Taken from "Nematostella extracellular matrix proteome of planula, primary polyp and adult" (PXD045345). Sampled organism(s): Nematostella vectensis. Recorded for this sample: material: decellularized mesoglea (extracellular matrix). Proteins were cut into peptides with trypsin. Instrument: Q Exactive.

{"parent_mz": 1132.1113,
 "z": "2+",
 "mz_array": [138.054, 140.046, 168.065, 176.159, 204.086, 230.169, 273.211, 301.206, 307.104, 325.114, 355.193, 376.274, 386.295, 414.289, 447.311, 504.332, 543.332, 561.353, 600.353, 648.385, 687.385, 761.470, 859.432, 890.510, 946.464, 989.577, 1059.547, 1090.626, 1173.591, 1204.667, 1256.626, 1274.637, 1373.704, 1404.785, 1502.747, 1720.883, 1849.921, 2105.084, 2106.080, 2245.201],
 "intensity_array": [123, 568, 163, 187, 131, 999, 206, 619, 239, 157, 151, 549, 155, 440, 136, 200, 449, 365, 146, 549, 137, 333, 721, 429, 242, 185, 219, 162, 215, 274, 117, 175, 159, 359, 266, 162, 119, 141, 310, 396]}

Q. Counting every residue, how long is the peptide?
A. The peptide is 19 residues long.

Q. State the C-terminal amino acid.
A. K (lysine).

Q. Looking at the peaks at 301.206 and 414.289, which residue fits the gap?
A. Gap: 113.083 | Match: leucine or isoleucine (L/I) | Residue mass: 113.084

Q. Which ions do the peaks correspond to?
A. y1 (376.274), y2 (447.311), y3 (504.332), y4 (561.353), y5 (648.385), y6 (761.470), y7 (890.510), y8 (989.577), y9 (1090.626), y10 (1204.667), y12 (1404.785), y16 (1720.883), y17 (1849.921), b1 (301.206), b2 (414.289), b3 (543.332), b4 (600.353), b5 (687.385), b7 (859.432), b8 (946.464), b9 (1059.547), b10 (1173.591), b11 (1274.637), b12 (1373.704), b13 (1502.747), b11-H2O (1256.626), a1 (273.211), a2 (386.295), tag ion (230.169)

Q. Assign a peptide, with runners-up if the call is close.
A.
  (tmt)-AIEGSGDSINTVELSGGAK(tmt) (near certain, 99%)

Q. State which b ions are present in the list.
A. b1, b2, b3, b4, b5, b7, b8, b9, b10, b11, b12 and b13.

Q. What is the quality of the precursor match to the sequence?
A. Referenced to the computed m/z of 1132.1127, the error is -1.3 ppm.